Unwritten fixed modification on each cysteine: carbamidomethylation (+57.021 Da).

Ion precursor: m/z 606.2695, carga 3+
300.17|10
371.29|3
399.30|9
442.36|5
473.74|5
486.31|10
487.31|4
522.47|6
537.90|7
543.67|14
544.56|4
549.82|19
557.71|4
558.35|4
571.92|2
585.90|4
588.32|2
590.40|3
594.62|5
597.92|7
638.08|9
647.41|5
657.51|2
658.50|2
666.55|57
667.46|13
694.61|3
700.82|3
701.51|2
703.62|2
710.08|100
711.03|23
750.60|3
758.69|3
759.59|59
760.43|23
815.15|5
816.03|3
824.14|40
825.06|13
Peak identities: 300.17: b3, 371.29: a4, 399.30: b4, 442.36: y8++, 486.31: b5, 487.31: b5 M+1, 522.47: y9++, 585.90: b11++, 590.40: y5, 638.08: y11++, 647.41: y6, 666.55: y12++, 710.08: y13++, 759.59: y14++, 824.14: y15++
Suggested sequence: GLEVSGCACHVGSAEQR
Confidence in the match: 0.99
Mods: only the fixed ones
Theoretical neutral mass: 1815.7992 Da
Share of listed intensity explained: 65%
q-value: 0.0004
Protein: Ketoreductase domain-containing protein (CHLRE_03g191850v5, A8IWD2)
Location: 66-82
Stretches of unproven order: G1-L2, C7-A8, H10-V11, S13-R17

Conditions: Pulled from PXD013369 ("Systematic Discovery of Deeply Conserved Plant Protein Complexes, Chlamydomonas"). The sample was prepared from Chlamydomonas reinhardtii. Sample details: run type: fraction series; strain: UTEX 2337 (cell wall-less); material: whole cells; extract: nuclear extract (CelLytic PN kit); method: size exclusion fractionation (BioSep-SEC-s4000), Orbitrap Fusion; fraction: 34. Proteolytic enzyme: trypsin. Fragment tolerance: 0.5 m/z.